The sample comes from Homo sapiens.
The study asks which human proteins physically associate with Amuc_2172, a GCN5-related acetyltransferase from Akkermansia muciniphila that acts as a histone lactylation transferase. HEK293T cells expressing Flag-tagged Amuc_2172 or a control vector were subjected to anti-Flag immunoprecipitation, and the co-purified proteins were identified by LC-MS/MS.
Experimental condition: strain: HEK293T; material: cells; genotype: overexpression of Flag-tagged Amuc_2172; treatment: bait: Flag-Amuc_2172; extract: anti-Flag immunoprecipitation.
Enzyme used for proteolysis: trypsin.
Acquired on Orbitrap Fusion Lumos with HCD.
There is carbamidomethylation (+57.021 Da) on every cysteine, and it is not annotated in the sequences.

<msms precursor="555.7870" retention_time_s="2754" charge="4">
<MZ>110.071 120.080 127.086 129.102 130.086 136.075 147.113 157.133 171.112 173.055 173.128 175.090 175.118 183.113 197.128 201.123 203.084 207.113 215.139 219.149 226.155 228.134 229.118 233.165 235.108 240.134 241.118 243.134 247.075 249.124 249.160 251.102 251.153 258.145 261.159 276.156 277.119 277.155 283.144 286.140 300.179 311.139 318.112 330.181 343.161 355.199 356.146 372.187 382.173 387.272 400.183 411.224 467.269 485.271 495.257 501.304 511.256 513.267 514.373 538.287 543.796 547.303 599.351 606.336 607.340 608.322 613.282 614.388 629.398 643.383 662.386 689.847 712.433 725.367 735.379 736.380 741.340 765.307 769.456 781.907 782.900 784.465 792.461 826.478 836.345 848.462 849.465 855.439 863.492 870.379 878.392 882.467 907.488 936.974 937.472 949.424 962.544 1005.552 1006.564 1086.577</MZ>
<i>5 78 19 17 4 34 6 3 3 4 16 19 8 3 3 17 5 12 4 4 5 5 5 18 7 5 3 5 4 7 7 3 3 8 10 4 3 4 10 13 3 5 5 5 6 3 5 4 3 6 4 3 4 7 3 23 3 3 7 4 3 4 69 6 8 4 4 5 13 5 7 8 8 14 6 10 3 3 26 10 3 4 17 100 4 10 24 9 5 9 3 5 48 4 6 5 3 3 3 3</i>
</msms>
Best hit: FSLYFLAYEDKNDIPKEK
Assignment confidence: 0.99
Close rivals: none in contention
Mods: none
Molecular formula: C105H154N22O31
Calculated monoisotopic mass: 2219.1150 Da
Mass error: +1.7 ppm
Matched intensity: 28%
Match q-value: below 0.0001
From protein: Lactoylglutathione lyase (GLO1, Q04760)
Protein positions: 68-85
Organism: Homo sapiens
Observed mass: 2219.119 Da
Fragment annotation:
* 147.113 = y1 +K
* 276.156 = y2 +E
* 501.304 = y4 +PK
* 251.153 = y4^2
* 614.388 = y5 +I
* 1086.577 = y9
* 543.796 = y9^2
* 608.322 = y10^2 +E
* 689.847 = y11^2 +Y
* 725.367 = y12^2 +A
* 781.907 = y13^2 +L
* 855.439 = y14^2 +F
* 936.974 = y15^2 +Y
* 235.108 = b2 +FS
* 511.256 = b4 +LY
* 129.102 = y1-H2O
* 130.086 = y1-NH3
* 258.145 = y2-H2O
* 330.181 = b3-H2O
* 207.113 = a2
* 355.199 = internal PKE
* 120.080 = F immonium
* 136.075 = Y immonium
* 937.472 = y15^2 isotope
Another precursor seems to contribute: DGLGGLPDIVR [z=2] - b2 173.055, y1 175.118, b3 286.140, b4 343.161, y3 387.272, b5 400.183, b6 513.267, y5 599.351, y6 712.433, y7 769.456, y8 826.478